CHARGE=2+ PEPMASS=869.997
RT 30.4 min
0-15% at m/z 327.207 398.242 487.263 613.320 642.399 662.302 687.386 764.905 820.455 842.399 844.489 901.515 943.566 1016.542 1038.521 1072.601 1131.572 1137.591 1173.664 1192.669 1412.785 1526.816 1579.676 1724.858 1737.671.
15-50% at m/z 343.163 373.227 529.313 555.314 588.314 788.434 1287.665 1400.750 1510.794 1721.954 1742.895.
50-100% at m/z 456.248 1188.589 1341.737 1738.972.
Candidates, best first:
- VLNAPATEVTTLPSGLR (99%)
Chemical formula: C76H131N21O25
Calculated monoisotopic mass: 1737.9625 Da
Matched intensity: 38%
Cleavages seen: 10 of 16
Neutral mass: 1737.979 Da
Stretches of unproven order: P5-A6, P13-R17
Fragment ions:
1341.737  y13
1738.972  prec
529.313  y5
1412.785  y14
844.489  y8
398.242  b4
327.207  b3
1526.816  y15
1072.601  y10
1173.664  y11
943.566  y9
1192.669  b12-H2O
820.455  y16++
642.399  y6

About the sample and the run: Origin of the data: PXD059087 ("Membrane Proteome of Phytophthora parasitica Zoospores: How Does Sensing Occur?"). Biological source: Phytophthora nicotianae. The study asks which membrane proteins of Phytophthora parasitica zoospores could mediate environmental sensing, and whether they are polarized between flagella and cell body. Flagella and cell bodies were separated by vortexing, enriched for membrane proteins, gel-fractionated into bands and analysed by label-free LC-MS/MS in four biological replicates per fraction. Peptides were generated by digestion with trypsin. These spectra were measured on timsTOF Pro.